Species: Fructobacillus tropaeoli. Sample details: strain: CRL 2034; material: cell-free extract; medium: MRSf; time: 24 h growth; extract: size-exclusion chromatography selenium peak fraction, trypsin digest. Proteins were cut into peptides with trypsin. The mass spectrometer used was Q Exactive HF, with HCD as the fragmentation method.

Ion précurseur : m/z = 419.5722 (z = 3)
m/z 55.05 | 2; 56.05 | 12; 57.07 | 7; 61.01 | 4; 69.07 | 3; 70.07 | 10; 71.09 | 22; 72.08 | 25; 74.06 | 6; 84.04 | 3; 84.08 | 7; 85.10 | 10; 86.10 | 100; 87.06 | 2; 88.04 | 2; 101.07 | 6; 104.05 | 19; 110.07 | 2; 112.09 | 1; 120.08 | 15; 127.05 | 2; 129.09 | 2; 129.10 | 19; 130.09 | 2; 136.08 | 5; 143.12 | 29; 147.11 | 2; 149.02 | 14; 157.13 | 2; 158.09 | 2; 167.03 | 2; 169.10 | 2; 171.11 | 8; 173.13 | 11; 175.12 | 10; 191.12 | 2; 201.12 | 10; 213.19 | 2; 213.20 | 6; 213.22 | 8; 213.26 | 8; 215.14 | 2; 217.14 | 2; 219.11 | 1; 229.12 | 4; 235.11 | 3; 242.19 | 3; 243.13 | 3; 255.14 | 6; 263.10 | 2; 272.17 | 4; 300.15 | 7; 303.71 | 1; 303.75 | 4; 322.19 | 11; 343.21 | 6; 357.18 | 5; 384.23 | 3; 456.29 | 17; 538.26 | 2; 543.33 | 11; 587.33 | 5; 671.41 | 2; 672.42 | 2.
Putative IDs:
#1 TVLENIMLAPR (confident)
Modifications: none
Error: -0.9 ppm
Cleavages seen: 6 of 10
From protein: ATPase component (GlnQ) (FTRO_0041730, A0A3F3HF74)
Taxon: Fructobacillus tropaeoli
Precursor neutral mass: 1255.695 Da
Marked peaks: 86.10 = immonium L/I, 72.08 = immonium V, 104.05 = immonium M, 456.29 = y4, 173.13 = a2, 70.07 = immonium P, 201.12 = b2, 175.12 = y1, 343.21 = y3, 74.06 = a1, 255.14 = y2-NH3, 357.18 = internal LEN, 587.33 = y5, 272.17 = y2, 243.13 = internal LE, 84.04 = immonium E-H2O, 215.14 = internal LE-CO, 87.06 = immonium N, 158.09 = y1-NH3, 169.10 = internal AP, 112.09 = immonium R-NH3